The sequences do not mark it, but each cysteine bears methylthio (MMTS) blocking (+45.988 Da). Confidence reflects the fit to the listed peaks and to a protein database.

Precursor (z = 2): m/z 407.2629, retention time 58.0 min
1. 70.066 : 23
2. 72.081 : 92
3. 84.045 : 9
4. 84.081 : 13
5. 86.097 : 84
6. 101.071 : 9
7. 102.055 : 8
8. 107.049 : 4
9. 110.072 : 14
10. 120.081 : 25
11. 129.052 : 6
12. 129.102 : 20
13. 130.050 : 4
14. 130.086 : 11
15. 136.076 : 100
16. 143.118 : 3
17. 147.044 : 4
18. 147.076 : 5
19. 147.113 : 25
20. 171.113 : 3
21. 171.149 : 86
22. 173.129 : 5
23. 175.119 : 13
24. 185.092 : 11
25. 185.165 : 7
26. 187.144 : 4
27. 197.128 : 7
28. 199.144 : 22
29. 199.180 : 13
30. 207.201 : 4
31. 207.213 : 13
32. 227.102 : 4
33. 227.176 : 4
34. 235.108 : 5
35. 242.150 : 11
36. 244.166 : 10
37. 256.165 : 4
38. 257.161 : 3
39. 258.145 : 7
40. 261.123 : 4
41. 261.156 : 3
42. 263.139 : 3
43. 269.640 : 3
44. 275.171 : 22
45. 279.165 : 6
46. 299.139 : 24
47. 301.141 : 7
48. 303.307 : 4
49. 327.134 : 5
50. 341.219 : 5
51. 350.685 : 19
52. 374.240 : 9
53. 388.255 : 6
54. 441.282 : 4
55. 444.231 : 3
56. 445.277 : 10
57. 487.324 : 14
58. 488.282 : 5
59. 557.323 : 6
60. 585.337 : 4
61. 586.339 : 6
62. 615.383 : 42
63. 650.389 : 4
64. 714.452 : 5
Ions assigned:
y1 +K 147.113
y3 +GA 275.171
y4 +V 374.240
y5 +A 445.277
y7 +GL 615.383
y8 +V 714.452
b2 +VV 199.144
b3 +G 256.165
y1-H2O 129.102
y1-NH3 130.086
y3-H2O 257.161
y3-NH3 258.145
a2 171.149
int. GL-CO 143.118
int. GL 171.113
int. GLA 242.150
int. VGLA 341.219
immonium V 72.081
immonium K-NH3 84.081
immonium L/I 86.097
Candidate peptides:
1) VVGLAVGAK | 99%
Mods: none | Formula: C37H68N10O10 | Intensity explained: 52% | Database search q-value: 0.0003 | Protein: Lysine-specific demethylase 5A (Kdm5a, Q3UXZ9) | Residues: 248-256 | Precursor neutral mass: 812.511 Da | Residues whose order the peaks leave open: G7-A8

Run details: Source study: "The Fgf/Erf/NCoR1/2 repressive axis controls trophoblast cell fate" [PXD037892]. Sample species: Mus musculus. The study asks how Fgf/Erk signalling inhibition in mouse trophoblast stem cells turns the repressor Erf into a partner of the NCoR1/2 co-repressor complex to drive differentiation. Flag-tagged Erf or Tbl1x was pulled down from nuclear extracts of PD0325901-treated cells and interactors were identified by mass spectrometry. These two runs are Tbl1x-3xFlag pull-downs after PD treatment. Experimental condition: strain: TSGFP trophoblast stem cell line; material: trophoblast stem cells; genotype: Tbl1x-3xFlag overexpression; treatment: PD0325901; dose: 3 µM; extract: anti-FLAG co-immunoprecipitation of nuclear extract, on-bead digest; method: Q Exactive HF. Protease for the digest: trypsin. Method used for fragmentation: HCD.